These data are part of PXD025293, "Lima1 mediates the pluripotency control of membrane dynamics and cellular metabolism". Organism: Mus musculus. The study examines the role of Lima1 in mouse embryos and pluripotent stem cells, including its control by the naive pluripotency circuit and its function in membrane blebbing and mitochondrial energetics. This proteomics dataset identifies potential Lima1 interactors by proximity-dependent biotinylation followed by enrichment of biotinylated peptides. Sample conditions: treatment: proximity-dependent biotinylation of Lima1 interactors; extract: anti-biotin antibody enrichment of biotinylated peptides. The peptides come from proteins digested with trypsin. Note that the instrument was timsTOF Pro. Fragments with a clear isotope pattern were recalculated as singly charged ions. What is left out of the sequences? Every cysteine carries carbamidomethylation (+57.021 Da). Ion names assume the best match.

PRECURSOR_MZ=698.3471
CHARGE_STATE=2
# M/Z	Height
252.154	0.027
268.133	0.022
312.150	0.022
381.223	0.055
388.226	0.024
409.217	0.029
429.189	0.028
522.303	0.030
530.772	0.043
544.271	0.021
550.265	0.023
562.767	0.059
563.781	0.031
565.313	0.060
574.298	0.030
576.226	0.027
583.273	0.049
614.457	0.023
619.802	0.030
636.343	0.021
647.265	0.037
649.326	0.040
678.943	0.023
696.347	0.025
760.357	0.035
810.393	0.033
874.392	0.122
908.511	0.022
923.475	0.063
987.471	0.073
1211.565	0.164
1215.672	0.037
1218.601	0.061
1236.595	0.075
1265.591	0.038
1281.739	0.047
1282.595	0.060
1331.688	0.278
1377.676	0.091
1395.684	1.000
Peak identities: 1395.68: precursor, 1211.57: y10, 874.39: y7, 987.47: y8, 923.48: y8-CH4SO, 1218.60: y11-CH4SO, 1282.60: y11, 562.77: y9²⁺, 381.22: a4, 530.77: y9-CH4SO²⁺, 1265.59: y11-NH3, 647.27: y5, 760.36: y6, 810.39: y7-CH4SO, 522.30: b5, 409.22: b4, 429.19: y3, 576.23: y4, 696.35: y6-CH4SO, 636.34: b6
Peptide: LASHLNLAM[+15.9949]CHL 99%
Theoretical neutral mass: 1394.6799 Da | Mass error: -0.2 ppm | Explained intensity: 67% | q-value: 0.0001 | From protein: Peptidyl-prolyl cis-trans isomerase FKBP4 (Fkbp4, P30416) | Location: 319-330 | Observed mass: 1394.680 Da | Termini: one end was not made by the enzyme | Stretches of unproven order: C10-L12